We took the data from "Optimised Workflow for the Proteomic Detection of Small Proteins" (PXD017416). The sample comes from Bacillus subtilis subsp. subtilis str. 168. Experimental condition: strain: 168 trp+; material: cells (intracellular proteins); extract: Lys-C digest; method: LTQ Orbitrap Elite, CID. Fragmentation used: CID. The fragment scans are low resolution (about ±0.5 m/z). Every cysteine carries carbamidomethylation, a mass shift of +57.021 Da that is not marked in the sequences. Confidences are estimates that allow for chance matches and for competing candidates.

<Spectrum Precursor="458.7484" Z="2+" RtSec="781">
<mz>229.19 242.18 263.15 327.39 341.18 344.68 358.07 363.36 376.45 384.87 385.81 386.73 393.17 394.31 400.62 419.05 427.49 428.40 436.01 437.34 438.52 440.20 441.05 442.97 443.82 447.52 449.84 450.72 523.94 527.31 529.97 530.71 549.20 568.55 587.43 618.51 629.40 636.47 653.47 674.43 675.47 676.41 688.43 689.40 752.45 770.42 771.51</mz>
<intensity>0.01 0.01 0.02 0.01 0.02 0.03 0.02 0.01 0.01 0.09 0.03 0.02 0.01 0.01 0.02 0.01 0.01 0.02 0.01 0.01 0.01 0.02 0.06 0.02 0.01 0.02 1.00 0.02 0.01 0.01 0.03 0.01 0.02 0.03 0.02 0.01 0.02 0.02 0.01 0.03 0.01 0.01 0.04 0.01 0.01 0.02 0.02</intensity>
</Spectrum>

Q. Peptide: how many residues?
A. Its length is 8 residues.

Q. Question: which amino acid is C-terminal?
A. Lysine, i.e. K.

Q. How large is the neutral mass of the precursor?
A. 915.482 Da, where the mass equals 2 times (m/z − 1.00728).

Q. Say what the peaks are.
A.
| m/z | ion |
|---|---|
| 688.43 | y6 |
| 344.68 | y6++ |
| 449.84 | prec-H2O++ |
| 689.40 | y6 iso1 |

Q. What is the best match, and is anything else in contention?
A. EVTHGFVK 0.99

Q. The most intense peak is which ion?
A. The m/z 449.84 peak is prec-H2O++, meaning the whole peptide after loss of water.

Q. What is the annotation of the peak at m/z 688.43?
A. For m/z 688.43, the assignment is y6: the last 6 residues (THGFVK), charge 1+.

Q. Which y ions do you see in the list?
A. y6.

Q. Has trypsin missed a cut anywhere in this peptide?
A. Zero.